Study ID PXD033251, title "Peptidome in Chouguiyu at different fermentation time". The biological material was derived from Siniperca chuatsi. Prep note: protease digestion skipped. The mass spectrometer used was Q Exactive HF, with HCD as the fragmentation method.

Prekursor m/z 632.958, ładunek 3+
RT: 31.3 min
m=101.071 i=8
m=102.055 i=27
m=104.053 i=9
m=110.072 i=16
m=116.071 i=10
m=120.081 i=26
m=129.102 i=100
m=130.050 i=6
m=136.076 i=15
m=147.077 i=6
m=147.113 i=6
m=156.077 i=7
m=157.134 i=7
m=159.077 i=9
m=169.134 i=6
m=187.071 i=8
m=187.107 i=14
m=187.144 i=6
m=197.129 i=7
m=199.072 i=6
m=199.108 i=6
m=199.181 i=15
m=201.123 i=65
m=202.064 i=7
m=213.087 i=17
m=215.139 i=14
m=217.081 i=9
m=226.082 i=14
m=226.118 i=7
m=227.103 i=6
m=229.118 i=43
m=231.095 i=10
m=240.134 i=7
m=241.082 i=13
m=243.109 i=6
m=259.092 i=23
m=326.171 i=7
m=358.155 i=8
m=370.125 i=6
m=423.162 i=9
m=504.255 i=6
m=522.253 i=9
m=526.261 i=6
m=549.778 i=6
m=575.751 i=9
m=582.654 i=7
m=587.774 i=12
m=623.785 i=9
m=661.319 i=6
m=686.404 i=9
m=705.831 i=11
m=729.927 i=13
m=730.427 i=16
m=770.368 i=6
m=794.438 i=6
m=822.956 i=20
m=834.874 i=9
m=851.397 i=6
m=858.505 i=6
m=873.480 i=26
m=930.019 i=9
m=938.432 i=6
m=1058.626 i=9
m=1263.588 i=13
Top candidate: VEEEFPDLSKHNNHMA
Match probability: 99%
Could also be: n/a
Modifications: none; Elemental formula: C81H121N23O28S; Theoretical neutral mass: 1895.8472 Da; Intensity explained: 34%; Precursor neutral mass: 1895.852 Da; Residues the ladder does not order: V1-E2, P6-D7, H11-N13, H14-A16
Interpreted peaks:
- y7, 851.40
- y8, 938.43
- y9^2, 526.26
- y11, 1263.59
- y12^2, 705.83
- y14^2, 834.87
- b2, 229.12
- b3, 358.16
- b10^2, 587.77
- b13^2, 770.37
- y11-NH3^2, 623.79
- a2, 201.12
- internal-PDL, 326.17
- imm. E, 102.06
- imm. M, 104.05
- imm. H, 110.07
- imm. F, 120.08